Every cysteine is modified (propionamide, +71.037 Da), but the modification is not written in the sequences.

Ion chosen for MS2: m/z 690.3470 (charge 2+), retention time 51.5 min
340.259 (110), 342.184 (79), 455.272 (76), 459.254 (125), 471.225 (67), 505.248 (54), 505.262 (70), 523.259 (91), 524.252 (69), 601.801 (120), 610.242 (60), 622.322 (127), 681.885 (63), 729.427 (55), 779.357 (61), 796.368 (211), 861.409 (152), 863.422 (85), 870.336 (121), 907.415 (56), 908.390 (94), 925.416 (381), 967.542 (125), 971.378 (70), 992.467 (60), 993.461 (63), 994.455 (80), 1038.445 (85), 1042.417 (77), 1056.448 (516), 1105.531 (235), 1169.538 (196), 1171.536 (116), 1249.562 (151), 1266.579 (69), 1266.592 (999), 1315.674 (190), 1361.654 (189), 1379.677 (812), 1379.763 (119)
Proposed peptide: LPLMECVQM[Oxidation]TK, probability 0.99
Molecular formula: C58H102N14O18S3 | Monoisotopic mass: 1378.6659 Da | Precursor mass error: +9.8 ppm | Protein: ATP-dependent 6-phosphofructokinase, liver type (PFKL, P17858)
Fragment assignments: 342.18 int PLM | 455.27 b4 | 459.25 y4-CH4SO | 471.23 int PLME | 505.25 y4-H2O | 523.26 y4 | 622.32 y5 | 779.36 y6-NH3 | 796.37 y6 | 861.41 y7-CH4SO | 907.42 y7-H2O | 908.39 y7-NH3 | 925.42 y7 | 1038.45 y8-H2O | 1056.45 y8 | 1169.54 y9 | 1249.56 y10-NH3 | 1266.59 y10 | 1379.68 prec

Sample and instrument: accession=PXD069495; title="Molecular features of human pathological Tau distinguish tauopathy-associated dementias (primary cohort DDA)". Sample species: Homo sapiens. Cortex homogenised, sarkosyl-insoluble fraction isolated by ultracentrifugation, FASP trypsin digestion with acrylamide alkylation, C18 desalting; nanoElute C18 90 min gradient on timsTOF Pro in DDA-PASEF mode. Recorded for this sample: material: cerebral cortex; clinical group: chronic traumatic encephalopathy; extract: sarkosyl-insoluble fraction. Enzyme: trypsin. Measured on timsTOF Pro.